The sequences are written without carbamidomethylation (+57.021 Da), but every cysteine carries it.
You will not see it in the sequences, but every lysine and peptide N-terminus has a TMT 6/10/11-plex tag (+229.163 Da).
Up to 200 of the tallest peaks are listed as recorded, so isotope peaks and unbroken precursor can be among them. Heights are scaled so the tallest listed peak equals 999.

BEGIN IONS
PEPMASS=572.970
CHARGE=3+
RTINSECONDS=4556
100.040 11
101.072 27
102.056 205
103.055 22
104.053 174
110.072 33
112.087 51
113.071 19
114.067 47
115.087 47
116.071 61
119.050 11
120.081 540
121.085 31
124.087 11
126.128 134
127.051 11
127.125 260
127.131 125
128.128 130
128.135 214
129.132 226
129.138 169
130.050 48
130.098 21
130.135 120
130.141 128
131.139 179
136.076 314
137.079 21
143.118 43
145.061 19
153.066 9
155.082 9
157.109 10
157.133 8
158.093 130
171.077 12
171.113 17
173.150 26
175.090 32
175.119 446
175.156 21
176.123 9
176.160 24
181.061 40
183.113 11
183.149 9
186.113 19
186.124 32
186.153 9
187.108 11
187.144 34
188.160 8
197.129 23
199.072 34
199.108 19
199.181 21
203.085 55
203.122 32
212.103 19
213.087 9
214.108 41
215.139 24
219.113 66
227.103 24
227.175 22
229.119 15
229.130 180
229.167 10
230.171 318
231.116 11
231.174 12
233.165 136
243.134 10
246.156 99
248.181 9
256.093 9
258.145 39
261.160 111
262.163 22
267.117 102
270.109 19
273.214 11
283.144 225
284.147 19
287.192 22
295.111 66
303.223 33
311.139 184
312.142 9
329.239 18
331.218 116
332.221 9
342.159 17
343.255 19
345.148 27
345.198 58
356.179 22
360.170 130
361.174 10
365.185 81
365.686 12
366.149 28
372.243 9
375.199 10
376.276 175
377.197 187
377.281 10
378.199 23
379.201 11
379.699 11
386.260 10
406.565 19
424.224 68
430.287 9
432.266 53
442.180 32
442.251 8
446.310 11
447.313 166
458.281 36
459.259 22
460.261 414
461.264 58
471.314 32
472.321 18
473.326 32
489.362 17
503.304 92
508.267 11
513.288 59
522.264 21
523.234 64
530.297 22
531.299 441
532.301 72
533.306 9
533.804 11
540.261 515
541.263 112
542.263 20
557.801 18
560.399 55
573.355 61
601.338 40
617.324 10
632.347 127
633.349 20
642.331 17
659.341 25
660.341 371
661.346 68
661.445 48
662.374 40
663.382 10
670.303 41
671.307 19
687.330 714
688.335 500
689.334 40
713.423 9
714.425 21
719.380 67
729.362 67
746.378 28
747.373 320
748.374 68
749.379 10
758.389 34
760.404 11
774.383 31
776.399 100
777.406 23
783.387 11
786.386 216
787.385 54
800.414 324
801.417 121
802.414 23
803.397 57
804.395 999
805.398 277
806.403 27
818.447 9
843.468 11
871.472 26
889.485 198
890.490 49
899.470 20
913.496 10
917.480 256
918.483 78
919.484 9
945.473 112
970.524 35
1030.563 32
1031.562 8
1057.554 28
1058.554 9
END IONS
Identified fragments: 102.056 [Imm-E], 104.053 [Imm-M], 112.087 [Imm-R-NH3], 120.081 [Imm-F], 121.085 [Imm-F iso1], 126.128 [tag reporter], 127.051 [internal SG-H2O], 127.125 [tag reporter], 127.131 [tag reporter], 128.128 [tag reporter], 128.135 [tag reporter], 129.132 [tag reporter], 129.138 [tag reporter], 130.135 [tag reporter], 130.141 [tag reporter], 131.139 [tag reporter], 136.076 [Imm-Y], 137.079 [Imm-Y iso1], 143.118 [internal GL-CO], 145.061 [internal SG], 157.109 [y1-H2O], 158.093 [y1-NH3], 171.113 [internal GL], 175.090 [internal MA-CO], 175.119 [y1], 176.123 [y1 iso1], 199.181 [internal LL-CO], 203.085 [internal MA], 227.175 [internal LL], 229.130 [y2-NH3], 230.171 [cleaved tag], 231.174 [cleaved tag iso1], 233.165 [internal LF-CO], 246.156 [y2], 258.145 [internal SGL], 261.160 [internal LF], 262.163 [internal LF iso1], 267.117 [internal YM-CO], 283.144 [internal FY-CO], 284.147 [internal FY-CO iso1], 295.111 [internal YM], 303.223 [a1], 311.139 [internal FY], 312.142 [internal FY iso1], 331.218 [b1], 332.221 [b1 iso1], 360.170 [y3-NH3], 361.174 [y3-NH3 iso1], 366.149 [internal YMA], 377.197 [y3], 378.199 [y3 iso1], 379.201 [y3 iso2], 424.224 [internal LFY], 432.266 [a2], 442.180 [internal FYM], 442.251 [b2-H2O], 460.261 [b2], 461.264 [b2 iso1], 503.304 [a3], 513.288 [b3-H2O], 523.234 [y4-NH3], 531.299 [b3], 532.301 [b3 iso1], 533.306 [b3 iso2], 540.261 [y4], 541.263 [y4 iso1], 542.263 [y4 iso2], 632.347 [a4], 633.349 [a4 iso1], 642.331 [b4-H2O], 660.341 [b4], 661.346 [b4 iso1], 670.303 [y5-NH3], 671.307 [y5-NH3 iso1], 687.330 [y5], 688.335 [y5 iso1], 689.334 [y5 iso2], 719.380 [a5], 729.362 [b5-H2O], 747.373 [b5], 748.374 [b5 iso1], 749.379 [b5 iso2], 776.399 [a6], 777.406 [a6 iso1], 783.387 [y6-NH3], 786.386 [b6-H2O], 787.385 [b6-H2O iso1], 800.414 [y6], 801.417 [y6 iso1], 802.414 [y6 iso2], 804.395 [b6], 805.398 [b6 iso1], 806.403 [b6 iso2], 889.485 [a7], 890.490 [a7 iso1], 899.470 [b7-H2O], 913.496 [y7], 917.480 [b7], 918.483 [b7 iso1], 919.484 [b7 iso2], 970.524 [y8], 1030.563 [b8], 1031.562 [b8 iso1], 1057.554 [y9], 1058.554 [y9 iso1]
Rank 1: TEAESGLLFYMAR
How sure: secure, 99%
Modifications: only the fixed ones; Chemical formula: C74[13C]4H122N17[15N]O23S; Monoisotopic mass: 1715.8755 Da; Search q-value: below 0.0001
Apparently also in the isolation window: IEELEEEIEAER/3 at m/z 573.30, with 375.199 [y3], 601.338 [b3], 617.324 [y5], 714.425 [b4], 843.468 [b5]

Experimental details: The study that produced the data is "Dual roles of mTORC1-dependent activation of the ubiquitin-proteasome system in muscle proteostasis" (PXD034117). Species: Mus musculus. Conditions of this sample: material: skeletal muscle. Cleaved with trypsin. Spectrometer: Q Exactive HF.